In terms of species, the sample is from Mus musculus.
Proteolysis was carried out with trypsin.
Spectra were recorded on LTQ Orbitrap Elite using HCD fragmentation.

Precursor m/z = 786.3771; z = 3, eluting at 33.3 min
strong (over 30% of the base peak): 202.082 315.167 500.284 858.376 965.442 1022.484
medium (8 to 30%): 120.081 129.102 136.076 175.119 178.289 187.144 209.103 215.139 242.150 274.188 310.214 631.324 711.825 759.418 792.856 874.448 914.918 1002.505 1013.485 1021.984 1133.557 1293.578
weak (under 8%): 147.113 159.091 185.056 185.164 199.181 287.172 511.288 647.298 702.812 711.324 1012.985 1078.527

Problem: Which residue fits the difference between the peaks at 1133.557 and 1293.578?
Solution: The separation is 160.021, consistent with cysteine (C) with carbamidomethylation at residue mass 160.031.

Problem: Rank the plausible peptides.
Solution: {"SNILTLMYQC[+57.0215]MQDKMPEVR": "99%"}

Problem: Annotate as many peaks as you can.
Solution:
202.082 b(2)
315.167 b(3)
965.442 y(15) 2+
1022.484 y(16) 2+ iso1
500.284 y(4)
858.376 y(13) 2+
914.918 y(14) 2+
1021.984 y(16) 2+
792.856 y(12) 2+
274.188 y(2)
215.139 int LT
759.418 y(6)
187.144 int LT-CO
631.324 y(5)
136.076 immonium Y
175.119 y(1)
1133.557 y(9)
1293.578 y(10)
1002.505 y(8)
711.825 y(11) 2+ iso1
874.448 y(7)
1013.485 y(16)-H2O 2+ iso1
647.298 y(10) 2+
1078.527 y(17) 2+
702.812 y(11)-NH3 2+
185.056 b(2)-NH3
287.172 a(3)
1012.985 y(16)-H2O 2+
511.288 b(5)-H2O
711.324 y(11) 2+